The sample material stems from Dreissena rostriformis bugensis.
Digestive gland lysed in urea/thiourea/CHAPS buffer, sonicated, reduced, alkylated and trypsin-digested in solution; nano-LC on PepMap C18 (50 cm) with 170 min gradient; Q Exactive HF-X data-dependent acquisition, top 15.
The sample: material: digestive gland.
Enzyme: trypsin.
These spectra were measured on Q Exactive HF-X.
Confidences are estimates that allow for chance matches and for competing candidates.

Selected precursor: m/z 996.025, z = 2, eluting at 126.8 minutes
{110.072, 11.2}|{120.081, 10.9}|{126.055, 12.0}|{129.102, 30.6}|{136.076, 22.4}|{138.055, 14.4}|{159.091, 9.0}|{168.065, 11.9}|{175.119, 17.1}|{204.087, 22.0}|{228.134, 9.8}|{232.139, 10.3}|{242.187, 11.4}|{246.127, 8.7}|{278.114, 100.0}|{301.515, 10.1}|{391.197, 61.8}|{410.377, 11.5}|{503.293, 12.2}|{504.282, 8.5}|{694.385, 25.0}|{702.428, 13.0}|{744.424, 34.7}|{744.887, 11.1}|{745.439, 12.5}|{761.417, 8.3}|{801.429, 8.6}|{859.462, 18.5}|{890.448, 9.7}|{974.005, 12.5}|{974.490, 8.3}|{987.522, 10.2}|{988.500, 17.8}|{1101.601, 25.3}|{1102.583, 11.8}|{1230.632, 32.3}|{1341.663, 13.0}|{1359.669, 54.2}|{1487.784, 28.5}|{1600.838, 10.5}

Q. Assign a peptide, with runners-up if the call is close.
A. YNILKEELEDQISALGR
Probability: 99%
Not ruled out: nothing close

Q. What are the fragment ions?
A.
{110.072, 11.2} unknown|{120.081, 10.9} unknown|{126.055, 12.0} unknown|{129.102, 30.6} unknown|{136.076, 22.4} Imm-Y|{138.055, 14.4} unknown|{159.091, 9.0} unknown|{168.065, 11.9} unknown|{175.119, 17.1} y1|{204.087, 22.0} unknown|{228.134, 9.8} internal-NI|{232.139, 10.3} y2|{242.187, 11.4} internal-LK|{246.127, 8.7} unknown|{278.114, 100.0} b2|{301.515, 10.1} unknown|{391.197, 61.8} b3|{410.377, 11.5} unknown|{503.293, 12.2} y5|{504.282, 8.5} b4|{694.385, 25.0} unknown|{702.428, 13.0} unknown|{744.424, 34.7} y7|{744.887, 11.1} b12²⁺|{745.439, 12.5} unknown|{761.417, 8.3} b6|{801.429, 8.6} unknown|{859.462, 18.5} y8|{890.448, 9.7} b7|{974.005, 12.5} unknown|{974.490, 8.3} unknown|{987.522, 10.2} precursor-NH3²⁺|{988.500, 17.8} y9|{1101.601, 25.3} y10|{1102.583, 11.8} unknown|{1230.632, 32.3} y11|{1341.663, 13.0} y12-H2O|{1359.669, 54.2} y12|{1487.784, 28.5} y13|{1600.838, 10.5} y14